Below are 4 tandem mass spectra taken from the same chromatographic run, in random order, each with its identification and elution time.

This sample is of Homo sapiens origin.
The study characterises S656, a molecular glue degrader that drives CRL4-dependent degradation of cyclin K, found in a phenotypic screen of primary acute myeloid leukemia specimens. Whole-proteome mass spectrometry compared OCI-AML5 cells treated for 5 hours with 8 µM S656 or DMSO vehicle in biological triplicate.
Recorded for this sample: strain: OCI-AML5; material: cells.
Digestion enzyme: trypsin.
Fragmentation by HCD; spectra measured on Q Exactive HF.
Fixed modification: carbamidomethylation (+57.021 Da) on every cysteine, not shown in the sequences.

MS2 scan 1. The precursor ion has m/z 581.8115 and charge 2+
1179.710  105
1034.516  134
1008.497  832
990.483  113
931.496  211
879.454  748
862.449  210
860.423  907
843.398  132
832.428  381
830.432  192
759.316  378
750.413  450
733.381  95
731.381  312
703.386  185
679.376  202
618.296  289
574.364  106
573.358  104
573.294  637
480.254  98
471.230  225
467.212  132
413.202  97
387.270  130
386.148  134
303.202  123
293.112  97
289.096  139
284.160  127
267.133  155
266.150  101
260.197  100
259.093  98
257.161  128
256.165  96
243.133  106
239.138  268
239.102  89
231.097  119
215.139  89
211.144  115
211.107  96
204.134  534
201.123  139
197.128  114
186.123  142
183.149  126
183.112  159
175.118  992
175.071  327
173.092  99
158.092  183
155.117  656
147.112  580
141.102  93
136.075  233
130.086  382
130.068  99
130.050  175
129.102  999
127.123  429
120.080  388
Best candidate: [Delta:H(2)C(2)]-KEEAYELVR, probability 0.90
Peak annotations: 175.118 (y1) | 387.270 (y3) | 679.376 (y5) | 750.413 (y6) | 879.454 (y7) | 1008.497 (y8) | 155.117 (b1) | 284.160 (b2) | 413.202 (b3) | 158.092 (y1-NH3) | 257.161 (y2-NH3) | 733.381 (y6-NH3) | 990.483 (y8-H2O) | 266.150 (b2-H2O) | 267.133 (b2-NH3) | 467.212 (b4-NH3) | 759.316 (b6-NH3) | 127.123 (a1) | 256.165 (a2) | 573.294 (prec-NH3++) | 215.139 (int. EL-CO) | 231.097 (int. EE-CO) | 243.133 (int. EL) | 259.093 (int. EE) | 293.112 (int. YE) | 136.075 (Y immonium)
RT (min): 56.2

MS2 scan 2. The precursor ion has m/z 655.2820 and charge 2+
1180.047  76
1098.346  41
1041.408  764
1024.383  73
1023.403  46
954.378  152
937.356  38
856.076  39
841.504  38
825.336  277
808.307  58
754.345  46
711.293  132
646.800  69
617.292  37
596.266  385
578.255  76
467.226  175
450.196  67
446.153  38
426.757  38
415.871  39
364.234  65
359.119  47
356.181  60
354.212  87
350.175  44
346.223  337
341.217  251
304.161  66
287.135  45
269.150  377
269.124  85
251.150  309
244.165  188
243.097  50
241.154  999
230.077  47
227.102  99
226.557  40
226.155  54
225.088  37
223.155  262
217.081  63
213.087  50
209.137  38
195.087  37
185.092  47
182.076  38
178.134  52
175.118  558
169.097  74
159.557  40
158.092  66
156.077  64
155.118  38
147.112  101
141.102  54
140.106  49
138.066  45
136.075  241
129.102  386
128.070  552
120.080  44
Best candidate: [Delta:H(2)C(2)]-LESENDEYER, probability 0.85
Peak annotations: 175.118 (y1) | 304.161 (y2) | 467.226 (y3) | 596.266 (y4) | 711.293 (y5) | 825.336 (y6) | 954.378 (y7) | 1041.408 (y8) | 140.106 (b1) | 269.150 (b2) | 356.181 (b3) | 158.092 (y1-NH3) | 287.135 (y2-NH3) | 450.196 (y3-NH3) | 578.255 (y4-H2O) | 808.307 (y6-NH3) | 937.356 (y7-NH3) | 1023.403 (y8-H2O) | 1024.383 (y8-NH3) | 241.154 (a2) | 217.081 (int. ES) | 230.077 (int. ND) | 359.119 (int. END) | 446.153 (int. SEND) | 136.075 (Y immonium)
RT (min): 34.2

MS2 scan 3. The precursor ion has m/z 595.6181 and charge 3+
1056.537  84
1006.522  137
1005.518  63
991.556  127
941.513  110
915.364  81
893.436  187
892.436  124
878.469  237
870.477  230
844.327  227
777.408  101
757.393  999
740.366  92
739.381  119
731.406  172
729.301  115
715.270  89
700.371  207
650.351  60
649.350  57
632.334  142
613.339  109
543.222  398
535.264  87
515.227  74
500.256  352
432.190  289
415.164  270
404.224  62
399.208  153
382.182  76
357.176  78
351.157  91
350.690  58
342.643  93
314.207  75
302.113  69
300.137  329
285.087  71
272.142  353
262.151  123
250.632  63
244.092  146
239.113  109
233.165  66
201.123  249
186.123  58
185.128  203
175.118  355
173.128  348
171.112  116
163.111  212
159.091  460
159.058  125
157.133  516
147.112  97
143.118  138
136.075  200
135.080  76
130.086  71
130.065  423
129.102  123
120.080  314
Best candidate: [Delta:H(2)C(2)]-ICDQWDALGSLTHSR, probability 0.90
Peak annotations: 175.118 (y1) | 262.151 (y2) | 399.208 (y3) | 500.256 (y4) | 250.632 (y4++) | 613.339 (y5) | 700.371 (y6) | 350.690 (y6++) | 757.393 (y7) | 870.477 (y8) | 941.513 (y9) | 1056.537 (y10) | 300.137 (b2) | 415.164 (b3) | 543.222 (b4) | 729.301 (b5) | 844.327 (b6) | 915.364 (b7) | 382.182 (y3-NH3) | 739.381 (y7-H2O) | 740.366 (y7-NH3) | 272.142 (a2) | 515.227 (a4) | 143.118 (int. LG-CO) | 157.133 (int. AL-CO) | 171.112 (int. LG) | 173.128 (int. SL-CO) | 185.128 (int. AL) | 201.123 (int. SL) | 239.113 (int. TH) | 244.092 (int. DQ) | 302.113 (int. WD) | 357.176 (int. DALG) | 159.091 (W immonium)
RT (min): 104.9

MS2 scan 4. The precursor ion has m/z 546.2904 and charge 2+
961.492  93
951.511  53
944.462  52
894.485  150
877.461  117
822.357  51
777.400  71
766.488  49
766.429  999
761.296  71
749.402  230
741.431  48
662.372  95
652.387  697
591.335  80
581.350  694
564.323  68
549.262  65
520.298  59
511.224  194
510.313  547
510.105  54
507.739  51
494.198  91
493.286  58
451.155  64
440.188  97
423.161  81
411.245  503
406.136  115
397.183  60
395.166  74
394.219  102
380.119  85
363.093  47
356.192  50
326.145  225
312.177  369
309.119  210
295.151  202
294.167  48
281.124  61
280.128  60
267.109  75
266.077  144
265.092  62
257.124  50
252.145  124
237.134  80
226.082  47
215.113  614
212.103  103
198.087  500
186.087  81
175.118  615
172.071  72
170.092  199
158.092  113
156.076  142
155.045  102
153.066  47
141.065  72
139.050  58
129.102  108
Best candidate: [Delta:H(2)C(2)]-NGQNAAVVHR, probability 0.90
Peak annotations: 175.118 (y1) | 312.177 (y2) | 411.245 (y3) | 510.313 (y4) | 581.350 (y5) | 652.387 (y6) | 766.429 (y7) | 894.485 (y8) | 951.511 (y9) | 141.065 (b1) | 198.087 (b2) | 326.145 (b3) | 440.188 (b4) | 511.224 (b5) | 158.092 (y1-NH3) | 294.167 (y2-H2O) | 295.151 (y2-NH3) | 394.219 (y3-NH3) | 493.286 (y4-NH3) | 564.323 (y5-NH3) | 749.402 (y7-NH3) | 877.461 (y8-NH3) | 309.119 (b3-NH3) | 423.161 (b4-NH3) | 494.198 (b5-NH3) | 170.092 (a2) | 186.087 (int. GQ) | 237.134 (int. VH) | 257.124 (int. NAA) | 356.192 (int. NAAV)
RT (min): 16.2